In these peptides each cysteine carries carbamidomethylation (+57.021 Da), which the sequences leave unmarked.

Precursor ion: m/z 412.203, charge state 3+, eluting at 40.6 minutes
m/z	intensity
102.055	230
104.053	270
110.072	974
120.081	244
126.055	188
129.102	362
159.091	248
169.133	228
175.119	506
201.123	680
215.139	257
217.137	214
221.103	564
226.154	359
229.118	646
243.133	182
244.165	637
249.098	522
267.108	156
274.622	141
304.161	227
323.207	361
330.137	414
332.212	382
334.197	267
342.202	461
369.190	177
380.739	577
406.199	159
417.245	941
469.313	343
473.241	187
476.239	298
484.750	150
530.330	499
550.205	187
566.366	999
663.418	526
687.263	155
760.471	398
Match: EHWDHLLER
Confidence: confident, 99%
Runners-up: n/a
PTMs: none; Theoretical neutral mass: 1233.5891 Da; Bonds covered: 7 of 8; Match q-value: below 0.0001; From protein: Spectrin alpha chain, erythrocytic 1 (SPTA1, P02549); Neutral mass: 1233.587 Da; Order not shown by the fragments: W3-D4
Fragment assignments: 102.055 a1, 110.072 immonium H, 159.091 immonium W, 175.119 y1, 249.098 b2-18, 267.108 b2, 304.161 y2, 334.197 y5(2+), 369.190 y8(3+), 406.199 precursor-18(3+), 417.245 y3, 476.239 y7-17(2+), 484.750 y7(2+), 530.330 y4, 550.205 b4-18, 687.263 b5-18
Probably co-isolated: VEIMPPPPKPK, charge 3, m/z 411.57; its peaks: 229.118 b2, 244.165 y2, 342.202 b3, 469.313 y4, 473.241 b4, 566.366 y5, 663.418 y6, 760.471 y7

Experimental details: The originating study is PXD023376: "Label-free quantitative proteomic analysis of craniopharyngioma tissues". The material is from Homo sapiens. Sample conditions: material: tumor tissue; clinical group: adamantinomatous craniopharyngioma. enzyme=trypsin. Mass spectrometer Q Exactive Plus, fragmentation HCD.